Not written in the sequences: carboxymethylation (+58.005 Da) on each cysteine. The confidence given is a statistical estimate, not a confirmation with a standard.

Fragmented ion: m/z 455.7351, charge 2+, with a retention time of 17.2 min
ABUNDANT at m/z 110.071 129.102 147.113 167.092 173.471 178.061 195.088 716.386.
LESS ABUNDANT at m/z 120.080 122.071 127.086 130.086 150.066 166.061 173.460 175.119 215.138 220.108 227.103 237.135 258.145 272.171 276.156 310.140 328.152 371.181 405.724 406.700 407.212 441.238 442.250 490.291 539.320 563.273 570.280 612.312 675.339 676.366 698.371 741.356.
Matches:
1. GHPETLEK (0.99)
Modifications: none
Precursor mass error: +0.1 ppm
Bond coverage: 4 of 7
Precursor neutral mass: 909.456 Da
Matched peaks:
110.071	imm H
129.102	y1-H2O
130.086	y1-NH3
147.113	y1
167.092	a2
195.088	b2
215.138	internal-TL
227.103	internal-PE
237.135	y4-NH3^2
258.145	y2-H2O
276.156	y2
310.140	internal-PET-H2O
328.152	internal-PET
441.238	internal-PETL
490.291	y4
570.280	internal-PETLE
698.371	y6-H2O
716.386	y6

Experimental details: Sample origin: Sus scrofa. Experimental condition: material: vocal fold; treatment: native (not decellularized). Proteins were digested with trypsin. Note that the instrument was Orbitrap Fusion.